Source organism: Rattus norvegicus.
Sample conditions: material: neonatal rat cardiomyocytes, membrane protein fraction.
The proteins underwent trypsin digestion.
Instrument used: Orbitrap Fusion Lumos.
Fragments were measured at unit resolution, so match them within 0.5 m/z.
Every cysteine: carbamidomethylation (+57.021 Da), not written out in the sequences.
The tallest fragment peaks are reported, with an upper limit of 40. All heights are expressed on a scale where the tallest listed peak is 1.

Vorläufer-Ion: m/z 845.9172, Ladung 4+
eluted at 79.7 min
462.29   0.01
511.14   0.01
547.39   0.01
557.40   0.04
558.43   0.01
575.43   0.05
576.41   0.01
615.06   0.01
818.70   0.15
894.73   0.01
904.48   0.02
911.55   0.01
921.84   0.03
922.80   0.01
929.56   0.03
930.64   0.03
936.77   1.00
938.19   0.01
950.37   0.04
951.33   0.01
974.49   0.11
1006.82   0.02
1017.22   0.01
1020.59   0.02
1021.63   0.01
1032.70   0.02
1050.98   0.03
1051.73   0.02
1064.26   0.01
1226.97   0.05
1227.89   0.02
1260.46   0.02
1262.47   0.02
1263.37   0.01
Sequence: CATELPWAPDLDLGPASSLNHDPGAAALHDLR
Probability: 0.90
PTMs: only the fixed ones | Chemical formula: C147H226N42O48S | Calculated mass: 3379.6255 Da | Precursor error: +4.2 ppm | Explained intensity: 15% | Bonds covered: 5 of 31 | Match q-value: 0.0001 | Stretches of unproven order: C1-A2, T3-L5, P6-A8, P9-L13, P15-R32
Ions assigned:
* 921.84 = y18++
* 950.37 = y19++
* 1226.97 = y24++
* 1050.98 = y30+++
* 575.43 = b5
* 929.56 = b8
* 557.40 = b5-H2O
* 558.43 = b5-H2O isotope
* 576.41 = b5 isotope